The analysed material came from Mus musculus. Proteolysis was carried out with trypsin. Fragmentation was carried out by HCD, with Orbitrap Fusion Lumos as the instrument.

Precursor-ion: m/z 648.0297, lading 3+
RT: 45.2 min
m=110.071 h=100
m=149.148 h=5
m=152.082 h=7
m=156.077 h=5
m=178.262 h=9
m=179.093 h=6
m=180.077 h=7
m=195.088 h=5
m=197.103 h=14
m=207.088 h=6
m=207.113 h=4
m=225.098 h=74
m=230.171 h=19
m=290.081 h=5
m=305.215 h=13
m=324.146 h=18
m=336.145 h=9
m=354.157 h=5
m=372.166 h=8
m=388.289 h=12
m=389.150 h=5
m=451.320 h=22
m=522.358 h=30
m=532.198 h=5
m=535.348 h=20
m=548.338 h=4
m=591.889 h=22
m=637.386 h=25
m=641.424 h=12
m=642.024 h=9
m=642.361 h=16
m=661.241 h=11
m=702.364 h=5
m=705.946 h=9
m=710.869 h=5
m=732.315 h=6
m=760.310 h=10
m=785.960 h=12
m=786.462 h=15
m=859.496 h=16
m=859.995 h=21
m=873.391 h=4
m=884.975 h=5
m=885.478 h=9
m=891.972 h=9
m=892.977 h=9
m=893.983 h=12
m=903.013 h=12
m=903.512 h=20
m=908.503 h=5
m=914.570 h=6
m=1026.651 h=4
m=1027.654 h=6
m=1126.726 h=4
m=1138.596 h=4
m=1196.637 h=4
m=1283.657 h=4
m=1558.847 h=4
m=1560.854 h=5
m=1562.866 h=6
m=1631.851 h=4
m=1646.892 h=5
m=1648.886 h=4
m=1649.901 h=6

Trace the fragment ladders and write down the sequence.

The precursor, m/z 648.0297 with charge state 3+, has neutral mass 1941.067 Da.

y series, C-terminal residue first, counted from water plus a proton (19.018):
y1 451.320: +432.302 = K(+304.21)
y2 522.358: +71.038 = A
y3 637.386: +115.028 = D
Last y -> MH+ (whole peptide): 1304.69 = residues not identified by this step

The b ions, taken from the N-terminus, build up from a proton (1.007):
b2 225.098: +224.091 = perhaps H + S (order unknown)
b3 372.166: +147.068 = F
b4 532.198: +160.032 = C(+57.02)
b5 661.241: +129.043 = E
b6 760.310: +99.069 = V
b7 873.391: +113.081 = L/I

From b 873.391, y 637.386 and the neutral mass: 432.30 = K(+304.21)

Reading, N- to C-terminus: {224.091}FC(cam)EVLK(tmtpro)DAK(tmtpro) (unresolved stretches are given as masses). Mass does not tell L from I, so L stands for either.

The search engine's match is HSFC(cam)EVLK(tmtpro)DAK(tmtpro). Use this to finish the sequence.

224.091: HS, 224.091 by calculation
Its calculated mass is 1941.064 Da, and the precursor gives 1941.067.

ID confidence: 0.99
Peaks accounted for: 110.071 (immonium H), 197.103 (a2), 207.088 (b2-H2O), 225.098 (b2), 290.081 (internal-C(cam)E), 305.215 (whole tag), 354.157 (b3-H2O), 372.166 (b3), 389.150 (internal-C(cam)EV), 451.320 (y1), 522.358 (y2), 532.198 (b4), 535.348 (y4²⁺), 548.338 (internal-K(tmtpro)D), 591.889 (y5²⁺), 637.386 (y3), 641.424 (y6²⁺), 642.024 (p-H2O³⁺), 642.361 (p-H2O³⁺ M+1), 661.241 (b5), 705.946 (y7²⁺), 710.869 (b9²⁺), 732.315 (a6), 760.310 (b6), 785.960 (y8²⁺), 786.462 (y8²⁺ M+1), 859.496 (y9²⁺), 859.995 (y9²⁺ M+1), 873.391 (b7), 903.013 (y10²⁺), 903.512 (y10²⁺ M+1)